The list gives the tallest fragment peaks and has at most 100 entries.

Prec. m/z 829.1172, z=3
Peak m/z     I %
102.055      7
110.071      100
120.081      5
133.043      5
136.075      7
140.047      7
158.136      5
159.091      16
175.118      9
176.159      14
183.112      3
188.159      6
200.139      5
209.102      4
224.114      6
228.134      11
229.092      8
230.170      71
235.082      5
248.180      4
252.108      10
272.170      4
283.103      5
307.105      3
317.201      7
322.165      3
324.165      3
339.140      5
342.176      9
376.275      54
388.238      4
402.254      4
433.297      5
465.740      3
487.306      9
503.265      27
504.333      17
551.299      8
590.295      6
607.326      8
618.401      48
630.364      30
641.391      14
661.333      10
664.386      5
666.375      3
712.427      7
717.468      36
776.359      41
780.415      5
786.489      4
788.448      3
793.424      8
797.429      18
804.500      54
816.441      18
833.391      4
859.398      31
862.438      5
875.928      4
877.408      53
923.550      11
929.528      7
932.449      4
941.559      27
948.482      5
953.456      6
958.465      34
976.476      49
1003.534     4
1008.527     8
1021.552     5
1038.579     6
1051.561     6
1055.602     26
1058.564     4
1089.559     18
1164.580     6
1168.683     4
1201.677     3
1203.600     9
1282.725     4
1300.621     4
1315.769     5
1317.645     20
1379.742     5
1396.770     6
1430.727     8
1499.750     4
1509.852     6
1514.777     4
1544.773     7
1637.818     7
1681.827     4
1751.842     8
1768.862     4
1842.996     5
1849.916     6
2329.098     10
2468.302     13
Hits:
1) [+229.1629]-SADSADTVLNNINHSVIEK[+229.1629]: firm, 99%
PTMs: a TMT 6/10/11-plex tag on the N-terminus and a TMT 6/10/11-plex tag on K19 | Chemical formula: C100[13C]8H179N27[15N]2O37 | Explained intensity: 70% | Precursor neutral mass: 2484.330 Da
Explained peaks:
* 102.055 = Imm-E
* 110.071 = Imm-H
* 200.139 = LN-CO internal
* 224.114 = NH-CO internal
* 228.134 = LN internal
* 229.092 = NN internal
* 230.170 = tag ion
* 252.108 = NH internal
* 317.201 = b1
* 324.165 = HSV internal
* 339.140 = NHS internal
* 342.176 = LNN internal
* 376.275 = y1
* 388.238 = b2
* 487.306 = y2-H2O
* 503.265 = b3
* 590.295 = b4
* 618.401 = y3
* 661.333 = b5
* 717.468 = y4
* 776.359 = b6
* 786.489 = y5-H2O
* 804.500 = y5
* 859.398 = b7-H2O
* 875.928 = b15-H2O++
* 877.408 = b7
* 923.550 = y6-H2O
* 941.559 = y6
* 948.482 = a8
* 958.465 = b8-H2O
* 976.476 = b8
* 1038.579 = y7-NH3
* 1055.602 = y7
* 1089.559 = b9
* 1168.683 = y8
* 1203.600 = b10
* 1282.725 = y9
* 1300.621 = b11-NH3
* 1317.645 = b11
* 1379.742 = y10-NH3
* 1396.770 = y10
* 1430.727 = b12
* 1509.852 = y11
* 1544.773 = b13
* 1681.827 = b14
* 1751.842 = b15-NH3
* 1768.862 = b15
* 1849.916 = b16-H2O

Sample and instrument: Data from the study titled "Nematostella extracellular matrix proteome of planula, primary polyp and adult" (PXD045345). The sample analysed here came from Nematostella vectensis. Sample conditions: material: decellularized mesoglea (extracellular matrix). Cleaved with trypsin. Data acquired on Q Exactive.